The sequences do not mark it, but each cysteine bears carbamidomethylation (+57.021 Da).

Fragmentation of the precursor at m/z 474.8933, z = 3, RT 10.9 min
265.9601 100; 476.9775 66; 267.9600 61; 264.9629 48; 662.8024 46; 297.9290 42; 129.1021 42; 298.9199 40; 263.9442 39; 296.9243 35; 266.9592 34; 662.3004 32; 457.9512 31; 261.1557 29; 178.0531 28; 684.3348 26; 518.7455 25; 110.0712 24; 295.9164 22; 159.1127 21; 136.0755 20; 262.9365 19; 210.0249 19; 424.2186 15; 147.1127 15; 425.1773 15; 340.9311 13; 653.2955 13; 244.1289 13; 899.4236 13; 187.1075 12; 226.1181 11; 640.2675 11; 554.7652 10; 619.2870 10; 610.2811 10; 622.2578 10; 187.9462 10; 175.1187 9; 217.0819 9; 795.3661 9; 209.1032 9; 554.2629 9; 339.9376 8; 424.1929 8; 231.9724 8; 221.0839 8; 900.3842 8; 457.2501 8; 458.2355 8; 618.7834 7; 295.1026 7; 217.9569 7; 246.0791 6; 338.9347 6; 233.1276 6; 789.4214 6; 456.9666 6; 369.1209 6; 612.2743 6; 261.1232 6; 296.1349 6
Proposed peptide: VSEAHSQPYYNK, secure, 99%
Modified residues: none | Formula: C63H91N17O21 | Calculated monoisotopic mass: 1421.6575 Da | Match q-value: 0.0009 | Observed mass: 1421.658 Da | Order not shown by the fragments: S6-Q7, P8-Y9
Identified fragments:
* 110.0712 = H immonium
* 129.1021 = y1-H2O
* 136.0755 = Y immonium
* 147.1127 = y1
* 159.1127 = a2
* 187.1075 = b2
* 244.1289 = y2-NH3
* 261.1557 = y2
* 296.1349 = int AHS
* 424.1929 = int AHSQ
* 424.2186 = y3
* 425.1773 = int SEAH
* 518.7455 = y8^2
* 554.2629 = y9^2
* 554.7652 = y9^2 M+1
* 618.7834 = y10^2
* 619.2870 = y10^2 M+1
* 653.2955 = y11-H2O^2
* 662.3004 = y11^2
* 662.8024 = y11^2 M+1
* 684.3348 = y5
* 795.3661 = y6-NH3
* 899.4236 = y7

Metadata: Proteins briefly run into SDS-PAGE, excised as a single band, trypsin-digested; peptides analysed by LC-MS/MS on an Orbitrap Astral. Experimental condition: material: biological traces on historical clothing; extract: SDS-PAGE single band, trypsin digest. Proteins were cut into peptides with trypsin. The instrument used was Orbitrap Astral.